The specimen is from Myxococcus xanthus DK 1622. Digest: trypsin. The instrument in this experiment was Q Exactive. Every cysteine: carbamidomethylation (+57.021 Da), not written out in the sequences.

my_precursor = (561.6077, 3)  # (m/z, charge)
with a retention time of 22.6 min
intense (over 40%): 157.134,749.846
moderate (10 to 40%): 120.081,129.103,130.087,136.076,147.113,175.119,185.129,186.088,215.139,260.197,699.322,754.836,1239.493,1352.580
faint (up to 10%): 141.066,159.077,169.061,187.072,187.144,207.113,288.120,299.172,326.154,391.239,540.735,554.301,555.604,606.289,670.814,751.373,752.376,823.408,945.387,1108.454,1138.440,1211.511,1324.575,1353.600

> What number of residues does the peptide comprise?
Residues: 14.

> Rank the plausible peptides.
ALTGEEQERDYMLK
P(correct): 0.99

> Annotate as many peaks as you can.
147.113 is y1; 260.197 is y2; 391.239 is y3; 554.301 is y4; 606.289 is y9^2; 670.814 is y10^2; 699.322 is y11^2; 749.846 is y12^2; 185.129 is b2; 129.103 is y1-H2O; 130.087 is y1-NH3; 157.134 is a2; 555.604 is prec-H2O^3; 141.066 is int. TG-H2O; 159.077 is int. TG; 169.061 is int. GE-H2O; 187.072 is int. GE; 187.144 is int. LT-CO; 215.139 is int. LT; 288.120 is int. TGE; 136.076 is imm. Y

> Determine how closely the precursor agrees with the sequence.
Error in ppm: +1.9 (calculated m/z 561.6067).